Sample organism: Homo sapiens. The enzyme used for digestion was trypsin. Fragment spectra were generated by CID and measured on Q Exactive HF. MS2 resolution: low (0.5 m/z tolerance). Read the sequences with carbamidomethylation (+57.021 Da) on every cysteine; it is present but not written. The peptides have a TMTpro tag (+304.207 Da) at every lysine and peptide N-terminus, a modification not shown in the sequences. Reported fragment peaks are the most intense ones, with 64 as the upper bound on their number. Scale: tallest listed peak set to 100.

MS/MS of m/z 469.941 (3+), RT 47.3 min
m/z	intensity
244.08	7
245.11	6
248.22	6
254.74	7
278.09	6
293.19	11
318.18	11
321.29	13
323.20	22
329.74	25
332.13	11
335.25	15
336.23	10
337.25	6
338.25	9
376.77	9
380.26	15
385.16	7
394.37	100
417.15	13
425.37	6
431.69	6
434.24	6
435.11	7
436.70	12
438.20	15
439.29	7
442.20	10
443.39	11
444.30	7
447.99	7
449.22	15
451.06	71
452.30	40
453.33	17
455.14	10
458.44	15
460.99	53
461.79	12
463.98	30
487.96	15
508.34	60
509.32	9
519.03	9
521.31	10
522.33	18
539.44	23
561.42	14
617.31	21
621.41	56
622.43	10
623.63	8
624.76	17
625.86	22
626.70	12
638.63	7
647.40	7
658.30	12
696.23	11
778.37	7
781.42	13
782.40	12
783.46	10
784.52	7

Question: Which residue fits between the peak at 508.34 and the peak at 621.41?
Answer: Measured gap 113.07 versus residue mass 113.08: a match to leucine or isoleucine (L/I).

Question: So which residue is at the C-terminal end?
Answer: K = lysine.

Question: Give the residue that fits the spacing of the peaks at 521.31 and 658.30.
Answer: The match is histidine (H): gap 136.99, residue mass 137.06.

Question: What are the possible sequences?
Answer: TDHELGK
Assignment confidence: 85%
Other contenders: other (confidence 15%)

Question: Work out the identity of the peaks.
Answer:
m/z 508.34: y2
m/z 254.74: y2²⁺
m/z 621.41: y3
m/z 521.31: b2
m/z 658.30: b3
m/z 329.74: b3²⁺
m/z 394.37: b4²⁺
m/z 434.24: y1-NH3
m/z 451.06: b5²⁺ or y1
m/z 463.98: precursor-H2O³⁺
m/z 509.32: y2 M+1
m/z 622.43: y3 M+1

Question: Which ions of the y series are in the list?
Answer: y2 and y3.

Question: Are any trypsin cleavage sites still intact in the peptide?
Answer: No missed sites.

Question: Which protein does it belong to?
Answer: Rac GTPase-activating protein 1 (RACGAP1, Q9H0H5), residues 47 to 53.